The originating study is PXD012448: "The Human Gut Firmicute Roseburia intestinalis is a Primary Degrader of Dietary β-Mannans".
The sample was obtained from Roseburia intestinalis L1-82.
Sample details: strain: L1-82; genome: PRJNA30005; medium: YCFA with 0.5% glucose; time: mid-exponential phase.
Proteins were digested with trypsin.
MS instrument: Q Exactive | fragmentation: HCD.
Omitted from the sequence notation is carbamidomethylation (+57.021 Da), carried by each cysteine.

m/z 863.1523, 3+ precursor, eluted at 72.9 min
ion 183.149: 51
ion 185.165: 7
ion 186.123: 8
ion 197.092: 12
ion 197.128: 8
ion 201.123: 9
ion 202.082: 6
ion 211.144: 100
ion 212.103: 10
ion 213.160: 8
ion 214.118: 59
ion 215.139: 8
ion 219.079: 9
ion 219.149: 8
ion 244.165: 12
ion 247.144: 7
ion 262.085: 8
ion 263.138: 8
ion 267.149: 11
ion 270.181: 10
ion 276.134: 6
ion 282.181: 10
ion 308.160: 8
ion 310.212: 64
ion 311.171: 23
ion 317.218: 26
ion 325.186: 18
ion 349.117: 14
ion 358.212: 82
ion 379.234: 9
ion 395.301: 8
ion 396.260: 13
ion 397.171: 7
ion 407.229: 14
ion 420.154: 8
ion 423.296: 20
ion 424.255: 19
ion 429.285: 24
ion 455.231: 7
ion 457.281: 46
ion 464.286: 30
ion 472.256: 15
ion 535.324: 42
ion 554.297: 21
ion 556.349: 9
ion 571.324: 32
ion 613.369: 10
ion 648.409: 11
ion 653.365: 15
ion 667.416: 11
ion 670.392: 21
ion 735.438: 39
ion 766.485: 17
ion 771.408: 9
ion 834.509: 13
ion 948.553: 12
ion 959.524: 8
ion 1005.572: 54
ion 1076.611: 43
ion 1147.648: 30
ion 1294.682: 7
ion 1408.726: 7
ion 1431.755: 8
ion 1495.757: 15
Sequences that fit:
- VNPLFVPLVISNM(ox)AAGNVSIAFGLK (prob. 0.99)
Formula: C120H195N29O32S
Organism: Roseburia intestinalis
Observed mass: 2586.435 Da
Order not shown by the fragments: V1-N2, P7-I10, G23-K25
Fragment matches: 183.149 is internal PL-CO; 185.165 is internal LV-CO; 186.123 is a2; 197.092 is b2-NH3; 197.128 is internal VP; 201.123 is internal IS; 202.082 is internal SN; 211.144 is internal PL; 212.103 is internal NP; 213.160 is internal LV; 214.118 is b2; 219.079 is internal M(ox)A; 219.149 is internal FV-CO; 247.144 is internal FV; 262.085 is internal NM(ox); 276.134 is internal AFG; 310.212 is internal VPL; 311.171 is b3; 317.218 is y3; 325.186 is internal NPL; 349.117 is internal SNM(ox); 358.212 is internal PLF; 396.260 is a4; 407.229 is b4-NH3; 420.154 is internal SNM(ox)A; 423.296 is internal PLVI; 424.255 is b4; 457.281 is internal PLFV; 464.286 is y4; 472.256 is internal NPLF; 535.324 is y5; 554.297 is b5-NH3; 571.324 is b5; 648.409 is y6; 653.365 is b6-NH3; 667.416 is internal PLFVPL; 670.392 is b6; 735.438 is y7; 834.509 is y8; 948.553 is y9; 959.524 is y19²⁺; 1005.572 is y10; 1076.611 is y11; 1147.648 is y12; 1294.682 is y13; 1408.726 is y14; 1431.755 is y15-CH4SO; 1495.757 is y15